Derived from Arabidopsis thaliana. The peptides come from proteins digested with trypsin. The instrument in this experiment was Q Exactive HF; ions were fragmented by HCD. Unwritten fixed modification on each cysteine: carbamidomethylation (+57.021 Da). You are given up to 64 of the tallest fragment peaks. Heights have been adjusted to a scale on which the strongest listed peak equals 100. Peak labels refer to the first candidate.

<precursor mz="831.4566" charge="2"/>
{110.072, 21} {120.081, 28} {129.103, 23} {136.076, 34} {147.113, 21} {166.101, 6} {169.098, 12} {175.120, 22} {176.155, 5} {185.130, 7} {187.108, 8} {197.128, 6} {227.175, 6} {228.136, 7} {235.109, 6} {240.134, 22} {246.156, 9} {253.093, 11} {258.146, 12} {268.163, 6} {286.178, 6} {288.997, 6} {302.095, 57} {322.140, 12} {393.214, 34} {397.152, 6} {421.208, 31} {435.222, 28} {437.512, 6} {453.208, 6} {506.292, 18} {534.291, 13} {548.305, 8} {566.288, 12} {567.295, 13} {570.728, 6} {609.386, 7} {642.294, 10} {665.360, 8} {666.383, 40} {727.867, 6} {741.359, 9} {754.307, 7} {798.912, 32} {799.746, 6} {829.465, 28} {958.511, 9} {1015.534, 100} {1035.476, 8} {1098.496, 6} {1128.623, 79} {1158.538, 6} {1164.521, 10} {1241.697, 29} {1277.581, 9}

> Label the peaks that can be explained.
{"110.072": "H immonium", "136.076": "Y immonium", "169.098": "b2-H2O", "175.120": "y1", "185.130": "internal LA", "187.108": "b2", "227.175": "internal IL", "235.109": "internal AY", "240.134": "b3-H2O", "246.156": "y2", "258.146": "b3", "322.140": "internal SAY", "393.214": "a4", "421.208": "b4", "435.222": "internal SAYI", "534.291": "b5", "609.386": "y5", "829.465": "y7", "958.511": "y8", "1015.534": "y9", "1128.623": "y10", "1241.697": "y11"}

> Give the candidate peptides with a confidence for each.
VSAYILGEYGHLLAR, 99%

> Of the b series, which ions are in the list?
b2, b3, b4 and b5.